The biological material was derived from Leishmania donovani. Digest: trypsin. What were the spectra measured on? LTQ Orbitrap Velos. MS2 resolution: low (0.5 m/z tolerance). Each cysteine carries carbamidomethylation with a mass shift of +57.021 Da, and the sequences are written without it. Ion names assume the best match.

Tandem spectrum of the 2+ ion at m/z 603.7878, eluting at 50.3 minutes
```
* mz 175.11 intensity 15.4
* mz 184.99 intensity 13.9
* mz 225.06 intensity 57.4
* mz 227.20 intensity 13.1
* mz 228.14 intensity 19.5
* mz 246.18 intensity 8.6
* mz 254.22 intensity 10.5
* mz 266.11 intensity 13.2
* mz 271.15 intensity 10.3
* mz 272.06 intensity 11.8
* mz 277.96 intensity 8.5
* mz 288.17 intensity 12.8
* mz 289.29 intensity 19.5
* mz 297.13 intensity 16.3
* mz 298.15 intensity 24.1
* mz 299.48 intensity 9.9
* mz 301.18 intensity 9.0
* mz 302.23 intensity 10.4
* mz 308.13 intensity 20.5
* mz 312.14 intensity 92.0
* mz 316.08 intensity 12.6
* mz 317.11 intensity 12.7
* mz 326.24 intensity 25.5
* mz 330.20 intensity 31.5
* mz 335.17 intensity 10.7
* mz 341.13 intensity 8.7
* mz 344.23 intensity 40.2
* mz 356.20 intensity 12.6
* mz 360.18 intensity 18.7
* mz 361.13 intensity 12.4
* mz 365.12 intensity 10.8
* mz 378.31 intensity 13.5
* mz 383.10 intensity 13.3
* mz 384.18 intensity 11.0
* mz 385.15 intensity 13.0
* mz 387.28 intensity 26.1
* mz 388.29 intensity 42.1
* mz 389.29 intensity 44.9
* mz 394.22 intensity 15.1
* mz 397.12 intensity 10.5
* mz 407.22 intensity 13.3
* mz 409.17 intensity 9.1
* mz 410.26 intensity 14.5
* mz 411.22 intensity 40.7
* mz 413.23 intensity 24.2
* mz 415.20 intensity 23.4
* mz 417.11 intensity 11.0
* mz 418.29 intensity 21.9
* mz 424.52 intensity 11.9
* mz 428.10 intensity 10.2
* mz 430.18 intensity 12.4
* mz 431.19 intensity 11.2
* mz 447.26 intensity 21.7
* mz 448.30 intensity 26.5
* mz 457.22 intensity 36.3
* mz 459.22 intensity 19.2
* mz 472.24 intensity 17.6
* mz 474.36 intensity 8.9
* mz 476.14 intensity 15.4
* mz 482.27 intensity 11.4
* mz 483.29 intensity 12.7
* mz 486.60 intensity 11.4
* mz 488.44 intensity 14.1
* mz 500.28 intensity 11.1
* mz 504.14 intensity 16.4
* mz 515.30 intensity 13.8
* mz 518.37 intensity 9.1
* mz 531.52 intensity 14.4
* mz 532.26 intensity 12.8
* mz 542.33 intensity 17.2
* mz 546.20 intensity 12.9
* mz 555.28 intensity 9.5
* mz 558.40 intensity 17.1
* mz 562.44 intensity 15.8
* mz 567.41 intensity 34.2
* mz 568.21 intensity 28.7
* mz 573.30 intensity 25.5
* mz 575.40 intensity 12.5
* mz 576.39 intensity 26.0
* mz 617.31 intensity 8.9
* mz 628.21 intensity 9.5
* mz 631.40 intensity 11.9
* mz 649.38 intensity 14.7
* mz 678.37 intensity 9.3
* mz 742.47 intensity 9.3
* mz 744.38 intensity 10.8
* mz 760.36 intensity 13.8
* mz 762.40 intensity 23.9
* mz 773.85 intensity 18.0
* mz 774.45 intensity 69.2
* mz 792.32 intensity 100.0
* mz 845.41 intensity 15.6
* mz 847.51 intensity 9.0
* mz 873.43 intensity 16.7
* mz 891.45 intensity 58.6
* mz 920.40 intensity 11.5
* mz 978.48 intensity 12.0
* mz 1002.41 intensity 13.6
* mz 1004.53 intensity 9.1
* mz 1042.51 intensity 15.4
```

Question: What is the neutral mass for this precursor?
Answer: The m/z less the proton mass (1.00728), all multiplied by 2, is 1205.561 Da.

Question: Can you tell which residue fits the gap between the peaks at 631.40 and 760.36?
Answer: Between the peaks lies a gap of 128.96, matching glutamate (E), for which the residue mass is 129.04.

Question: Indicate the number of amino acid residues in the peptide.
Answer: It has 11 residues.

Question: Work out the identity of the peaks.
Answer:
ion	m/z
y(1) or a(2)	175.11
b(2)-H2O	184.99
y(2)-H2O	271.15
a(3)	288.17
b(3)-H2O	298.15
b(3)	316.08
y(3)	360.18
a(4)	387.28
b(4)	415.20
y(4)-NH3	430.18
y(4)	447.26
y(5)	576.39
b(6)	631.40
b(7)	760.36
y(7)	792.32
y(8)-H2O	873.43
y(8)	891.45
y(9)	1004.53

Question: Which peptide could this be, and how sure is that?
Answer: DSLVDTESANR (confidence 99%)

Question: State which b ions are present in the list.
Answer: b3, b4, b6 and b7.